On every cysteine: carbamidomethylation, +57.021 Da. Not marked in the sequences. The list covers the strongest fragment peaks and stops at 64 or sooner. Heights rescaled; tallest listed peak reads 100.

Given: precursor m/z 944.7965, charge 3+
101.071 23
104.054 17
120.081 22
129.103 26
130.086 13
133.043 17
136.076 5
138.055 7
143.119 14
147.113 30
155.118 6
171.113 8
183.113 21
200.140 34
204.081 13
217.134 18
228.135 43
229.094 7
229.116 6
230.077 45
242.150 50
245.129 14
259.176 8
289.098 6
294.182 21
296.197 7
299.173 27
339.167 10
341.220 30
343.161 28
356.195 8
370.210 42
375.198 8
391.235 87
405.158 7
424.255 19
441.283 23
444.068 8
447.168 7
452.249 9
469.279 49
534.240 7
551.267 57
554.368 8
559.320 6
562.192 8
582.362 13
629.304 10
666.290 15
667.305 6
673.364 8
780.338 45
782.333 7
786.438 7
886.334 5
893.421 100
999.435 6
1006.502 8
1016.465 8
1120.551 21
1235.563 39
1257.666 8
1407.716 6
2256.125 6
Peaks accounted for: 147.113 y1 +K | 294.182 y2 +F | 391.235 y3 +P | 551.267 y4 +C | 666.290 y5 +D | 780.338 y6 +N | 893.421 y7 +L | 1006.502 y8 +I | 1120.551 y9 +N | 242.150 b3 +AGI | 370.210 b4 +Q | 469.279 b5 +V | 582.362 b6 +I | 129.103 y1-H2O | 130.086 y1-NH3 | 534.240 y4-NH3 | 452.249 b5-NH3 | 101.071 a2 | 441.283 a5 | 554.368 a6 | 143.119 internal GI-CO | 171.113 internal GI | 200.140 internal QV-CO | 217.134 internal PF-CO | 228.135 internal QV | 229.094 internal NN | 230.077 internal DN | 245.129 internal PF | 289.098 internal CAG | 299.173 internal GIQ | 341.220 internal IQV | 343.161 internal DLN | 405.158 internal CPF | 120.081 imm. F | 133.043 imm. C(cam)
Leading candidate: AGIQVICAGGTDLNNLDNILNDCPFK, 99%
Theoretical neutral mass: 2831.3582 Da; Error: +3.3 ppm; Matched intensity: 77%; Source protein: Uridylate kinase (HMPREF9195_01489, A0AA87NPX6); Location: 198-223; Measured neutral mass: 2831.368 Da; Order not shown by the fragments: A1-I3, C7-D17

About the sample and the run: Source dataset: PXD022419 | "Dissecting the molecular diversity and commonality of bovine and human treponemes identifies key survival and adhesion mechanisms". Experimental condition: material: cell pellet. Proteolytic enzyme: trypsin. The data come from Q Exactive.